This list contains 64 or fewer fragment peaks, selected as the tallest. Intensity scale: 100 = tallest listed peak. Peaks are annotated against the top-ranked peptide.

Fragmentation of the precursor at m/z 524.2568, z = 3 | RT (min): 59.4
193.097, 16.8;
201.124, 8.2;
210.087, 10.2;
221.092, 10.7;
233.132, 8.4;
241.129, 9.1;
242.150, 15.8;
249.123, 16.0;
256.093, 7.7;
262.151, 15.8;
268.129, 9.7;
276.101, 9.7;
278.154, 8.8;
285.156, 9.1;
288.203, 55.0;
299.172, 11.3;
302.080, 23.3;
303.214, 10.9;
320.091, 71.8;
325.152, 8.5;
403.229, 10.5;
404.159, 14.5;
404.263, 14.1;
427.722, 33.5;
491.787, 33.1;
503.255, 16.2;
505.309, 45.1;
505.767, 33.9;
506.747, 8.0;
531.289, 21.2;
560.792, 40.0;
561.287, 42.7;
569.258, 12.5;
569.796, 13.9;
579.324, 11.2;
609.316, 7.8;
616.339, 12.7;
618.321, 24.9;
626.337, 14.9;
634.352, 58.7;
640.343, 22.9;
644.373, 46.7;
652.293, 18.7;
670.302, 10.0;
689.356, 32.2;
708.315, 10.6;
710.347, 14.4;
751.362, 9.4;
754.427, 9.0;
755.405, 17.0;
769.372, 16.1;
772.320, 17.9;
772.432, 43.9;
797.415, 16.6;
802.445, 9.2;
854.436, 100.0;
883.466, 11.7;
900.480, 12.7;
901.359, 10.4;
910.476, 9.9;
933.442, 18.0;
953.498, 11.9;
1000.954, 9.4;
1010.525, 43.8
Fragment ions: y2 +KR (303.21) | y3 +T (404.26) | y4 +T (505.31) | y5 +E (634.35) | y6 +Y (797.42) | y7 +G (854.44) | y7++ (427.72) | y8 +V (953.50) | y9 +G (1010.53) | y9++ (505.77) | y10++ +Q (569.80) | y11++ +L (626.34) | b3 +DGM[+15.9949] (320.09) | y5-H2O (616.34) | y10-H2O++ (560.79) | y10-NH3++ (561.29) | b3-CH4SO (256.09) | b3-H2O (302.08) | b8-CH4SO (710.35) | GY-CO internal (193.10) | GY internal (221.09) | LQ internal (242.15) | QGV internal (285.16) | LQG internal (299.17)
Top hit: DGM[+15.9949]LQGVGYETTKR 99%
Modifications: oxidation on M3
Molecular formula: C65H107N19O24S
Calculated mass: 1569.7457 Da
Precursor mass error: +1.8 ppm
Share of listed intensity explained: 51%
Backbone bonds with an ion: 10 of 13
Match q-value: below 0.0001
Protein match: 1-(5-phosphoribosyl)-5-[(5-phosphoribosylamino)methylideneamino] imidazole-4-carboxamide isomerase (hisA, Q8KF55)
Protein positions: 172-185
Neutral mass: 1569.749 Da
Order taken from the database: D1-M3, K13-R14

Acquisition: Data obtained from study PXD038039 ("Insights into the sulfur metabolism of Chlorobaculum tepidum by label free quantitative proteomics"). The biological material was derived from Chlorobaculum tepidum TLS. Sample conditions: material: whole cell lysate; time: 20 hours post incubation. Proteins were proteolysed with trypsin. The experiment used HCD for fragmentation.